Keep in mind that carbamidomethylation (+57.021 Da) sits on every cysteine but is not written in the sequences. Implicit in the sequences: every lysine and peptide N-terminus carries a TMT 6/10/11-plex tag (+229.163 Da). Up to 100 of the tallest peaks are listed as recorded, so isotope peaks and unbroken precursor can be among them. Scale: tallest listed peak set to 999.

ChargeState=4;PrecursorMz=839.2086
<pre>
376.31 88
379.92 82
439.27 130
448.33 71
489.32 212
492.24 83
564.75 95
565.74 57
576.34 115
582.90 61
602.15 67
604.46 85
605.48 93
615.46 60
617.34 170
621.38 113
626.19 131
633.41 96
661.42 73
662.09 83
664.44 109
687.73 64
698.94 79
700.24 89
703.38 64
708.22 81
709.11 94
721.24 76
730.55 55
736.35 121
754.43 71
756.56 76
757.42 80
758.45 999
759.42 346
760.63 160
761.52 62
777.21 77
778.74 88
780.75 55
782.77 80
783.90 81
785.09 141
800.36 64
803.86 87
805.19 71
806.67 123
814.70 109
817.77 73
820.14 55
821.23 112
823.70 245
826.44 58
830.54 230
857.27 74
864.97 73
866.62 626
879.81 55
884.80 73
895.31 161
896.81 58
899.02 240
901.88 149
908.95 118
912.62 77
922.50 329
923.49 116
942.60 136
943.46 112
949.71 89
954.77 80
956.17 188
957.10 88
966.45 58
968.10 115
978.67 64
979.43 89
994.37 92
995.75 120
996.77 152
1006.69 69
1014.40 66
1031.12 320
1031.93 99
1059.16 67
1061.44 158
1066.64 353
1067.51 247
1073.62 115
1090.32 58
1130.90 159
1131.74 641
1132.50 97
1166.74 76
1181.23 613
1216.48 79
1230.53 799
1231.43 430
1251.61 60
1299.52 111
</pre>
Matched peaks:
ion	m/z
y1	376.31
y2	489.32
y3	604.46
y4	661.42
y5	758.45
y5^2	379.92
y6	895.31
y6^2	448.33
y7	994.37
y12^2	756.56
b4	708.22
b12^2	995.75
b13^2	1031.12
b14^2	1066.64
b17^2	1230.53
y5 13C	759.42
ID: TYTIYQELEKDFAAEVVHPGDLK
Conf.: 99%
Modifications: only the fixed ones
Formula: C146[13C]12H244N31[15N]3O45
Theoretical neutral mass: 3352.8163 Da
Intensity explained: 27%
Backbone bonds with an ion: 12 of 22
Protein match: Tyrosine--tRNA ligase, cytoplasmic (Yars1, Q4KM49)

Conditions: The biological source of the sample is Rattus norvegicus. The sample: strain: Han Wistar (RjHan:WI); time: 12 weeks on diet; diet: CDAA and CSAA animals mixed in one TMT plex. Digested with trypsin. Run on Orbitrap Fusion Lumos, fragmented with CID. Low-resolution MS/MS; allow 0.5 m/z on fragment masses.